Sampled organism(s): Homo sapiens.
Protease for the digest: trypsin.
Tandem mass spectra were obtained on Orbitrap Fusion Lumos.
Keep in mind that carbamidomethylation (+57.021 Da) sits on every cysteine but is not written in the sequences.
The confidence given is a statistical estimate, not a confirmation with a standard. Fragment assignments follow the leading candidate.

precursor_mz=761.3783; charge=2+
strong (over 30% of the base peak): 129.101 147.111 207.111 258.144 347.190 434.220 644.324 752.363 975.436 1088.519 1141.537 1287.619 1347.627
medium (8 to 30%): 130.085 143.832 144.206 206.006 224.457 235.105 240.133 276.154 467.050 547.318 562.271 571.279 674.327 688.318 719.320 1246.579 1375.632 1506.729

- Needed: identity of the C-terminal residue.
  K, that is, lysine.

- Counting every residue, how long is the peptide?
  Number of residues: 13.

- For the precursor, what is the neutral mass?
  1520.742 Da, which is the difference m/z − 1.00728 multiplied by 2.

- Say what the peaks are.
  147.111 (y1 +K), 276.154 (y2 +E), 347.190 (y3 +A), 434.220 (y4 +S), 1287.619 (y11), 644.324 (y11²⁺), 235.105 (b2 +SF), 975.436 (b8), 1088.519 (b9 +I), 1246.579 (b11 +SA), 1375.632 (b12 +E), 688.318 (b12²⁺), 129.101 (y1-H2O), 130.085 (y1-NH3), 258.144 (y2-H2O), 207.111 (a2), 752.363 (prec-H2O²⁺)

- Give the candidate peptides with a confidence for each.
  SFPDRKDEISAEK (confidence 99%)